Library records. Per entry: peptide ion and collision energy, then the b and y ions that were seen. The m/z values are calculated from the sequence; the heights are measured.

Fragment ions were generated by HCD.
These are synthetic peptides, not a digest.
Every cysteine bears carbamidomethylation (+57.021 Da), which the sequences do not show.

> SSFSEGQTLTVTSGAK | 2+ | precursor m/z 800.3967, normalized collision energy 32
    147.113, int 11 = y1
    175.071, int 20 = b2
    218.150, int 5 = y2
    275.171, int 18 = y3
    322.140, int 15 = b3
    362.203, int 37 = y4
    409.172, int 13 = b4
    463.251, int 78 = y5
    538.214, int 6 = b5
    562.320, int 32 = y6
    595.236, int 2 = b6
    663.367, int 71 = y7
    713.365, int 3 = y14^2
    723.294, int 2 = b7
    776.451, int 46 = y8
    824.342, int 3 = b8
    877.499, int 79 = y9
    1005.557, int 21 = y10
    1062.579, int 100 = y11
    1191.622, int 35 = y12
    1278.654, int 44 = y13
    1425.722, int 4 = y14

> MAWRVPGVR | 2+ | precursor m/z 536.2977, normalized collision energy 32
    175.119, int 100 = y1
    428.262, int 60 = y4
    545.265, int 20 = b4
    897.476, int 40 = b8

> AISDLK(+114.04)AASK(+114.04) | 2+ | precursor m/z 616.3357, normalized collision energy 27
    185.128, int 35 = b2
    261.156, int 29 = y1
    272.160, int 8 = b3
    348.188, int 39 = y2
    387.187, int 16 = b4
    419.225, int 18 = y3
    490.262, int 29 = y4
    500.271, int 6 = b5
    524.275, int 22 = y8^2
    580.817, int 5 = y9^2
    732.400, int 32 = y5
    742.409, int 13 = b6
    813.446, int 9 = b7
    845.484, int 10 = y6
    884.484, int 12 = b8
    960.511, int 19 = y7
    971.516, int 8 = b9
    1047.543, int 100 = y8

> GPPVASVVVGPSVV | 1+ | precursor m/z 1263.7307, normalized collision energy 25
    351.203, int 7 = b4
    401.239, int 6 = y4
    422.240, int 16 = b5
    458.261, int 10 = y5
    509.272, int 5 = b6
    557.329, int 14 = y6
    608.340, int 28 = b7
    656.398, int 19 = y7
    707.409, int 68 = b8
    755.466, int 3 = y8
    806.477, int 100 = b9
    842.498, int 3 = y9
    863.499, int 51 = b10
    913.535, int 2 = y10
    960.551, int 2 = b11
    1047.583, int 6 = b12
    1109.656, int 2 = y12
    1146.652, int 24 = b13

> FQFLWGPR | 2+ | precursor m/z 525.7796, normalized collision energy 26
    272.172, int 3 = y2
    276.134, int 45 = b2
    329.193, int 20 = y3
    423.203, int 13 = b3
    452.245, int 3 = y7^2
    515.273, int 26 = y4
    536.287, int 3 = b4
    628.357, int 20 = y5
    722.366, int 2 = b5
    775.425, int 100 = y6
    903.484, int 5 = y7

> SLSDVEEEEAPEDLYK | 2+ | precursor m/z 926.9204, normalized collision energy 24
    147.113, int 8 = y1
    201.123, int 14 = b2
    288.155, int 7 = b3
    310.176, int 14 = y2
    403.182, int 23 = b4
    423.260, int 7 = y3
    502.251, int 21 = b5
    538.287, int 6 = y4
    631.293, int 14 = b6
    667.330, int 2 = y5
    725.833, int 1 = y12^2
    760.336, int 12 = b7
    764.383, int 100 = y6
    826.862, int 7 = y14^2
    835.420, int 51 = y7
    889.379, int 15 = b8
    964.462, int 34 = y8
    1018.421, int 15 = b9
    1089.458, int 19 = b10
    1093.505, int 34 = y9
    1186.511, int 1 = b11
    1222.547, int 35 = y10
    1315.554, int 2 = b12
    1351.590, int 44 = y11
    1450.658, int 7 = y12
    1543.665, int 2 = b14
    1565.685, int 3 = y13
    1652.717, int 3 = y14

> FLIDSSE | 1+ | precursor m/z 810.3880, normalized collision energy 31
    148.060, int 10 = y1
    235.092, int 19 = y2
    261.160, int 100 = b2
    322.124, int 10 = y3
    374.244, int 7 = b3
    437.151, int 7 = y4
    489.271, int 10 = b4
    550.235, int 9 = y5
    576.303, int 3 = b5

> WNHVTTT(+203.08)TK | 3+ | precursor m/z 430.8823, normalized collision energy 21
    147.113, int 36 = y1
    248.160, int 27 = y2
    269.132, int 11 = b4^2
    301.130, int 85 = b2
    319.656, int 47 = b5^2
    438.188, int 100 = b3
    537.257, int 54 = b4
    552.288, int 40 = y3
    552.780, int 47 = y8^2
    638.305, int 10 = b5
    653.335, int 39 = y4
    754.383, int 31 = y5

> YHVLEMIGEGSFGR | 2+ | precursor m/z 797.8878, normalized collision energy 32
    175.119, int 5 = y1
    232.140, int 2 = y2
    301.130, int 100 = b2
    379.209, int 2 = y3
    400.198, int 55 = b3
    513.282, int 5 = b4
    523.262, int 13 = y5
    642.325, int 9 = b5
    652.305, int 3 = y6
    709.326, int 25 = y7
    716.356, int 9 = y13^2
    773.365, int 7 = b6
    822.410, int 15 = y8
    886.449, int 3 = b7
    953.451, int 24 = y9
    1082.494, int 29 = y10
    1195.578, int 64 = y11
    1294.646, int 57 = y12

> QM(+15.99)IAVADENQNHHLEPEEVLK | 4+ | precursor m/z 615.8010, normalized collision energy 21
    572.616, int 15 = y14^3
    610.959, int 23 = y15^3
    634.638, int 100 = y16^3
    667.661, int 62 = y17^3
    691.340, int 85 = y18^3
    714.403, int 15 = y6
    729.034, int 46 = y19^3

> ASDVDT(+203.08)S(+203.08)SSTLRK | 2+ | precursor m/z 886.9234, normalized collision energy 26
    274.103, int 70 = b3
    373.172, int 58 = b4
    416.298, int 19 = y3
    488.199, int 100 = b5
    517.346, int 22 = y4
    643.328, int 84 = y8^2
    691.410, int 28 = y6
    750.375, int 72 = y10^2
    981.521, int 28 = y7
    1285.648, int 56 = y8
    1400.675, int 62 = y9

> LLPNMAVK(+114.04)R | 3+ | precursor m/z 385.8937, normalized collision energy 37
    175.119, int 100 = y1
    227.175, int 32 = b2
    417.257, int 25 = y2
    516.325, int 37 = y3
    587.362, int 38 = y4
    718.403, int 47 = y5
    832.446, int 61 = y6

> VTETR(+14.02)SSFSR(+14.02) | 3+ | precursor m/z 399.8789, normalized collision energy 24
    201.123, int 4 = b2
    434.735, int 14 = y7^2
    499.257, int 52 = y8^2
    549.781, int 100 = y9^2
    597.299, int 1 = y5

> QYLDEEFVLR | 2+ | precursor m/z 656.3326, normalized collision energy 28
    175.119, int 18 = y1
    288.203, int 24 = y2
    292.129, int 25 = b2
    387.271, int 20 = y3
    405.213, int 12 = b3
    454.230, int 1 = y7^2
    510.772, int 7 = y8^2
    520.240, int 1 = b4
    534.340, int 38 = y4
    592.303, int 1 = y9^2
    649.283, int 1 = b5
    663.382, int 45 = y5
    792.425, int 52 = y6
    907.452, int 100 = y7
    1020.536, int 78 = y8
    1183.599, int 9 = y9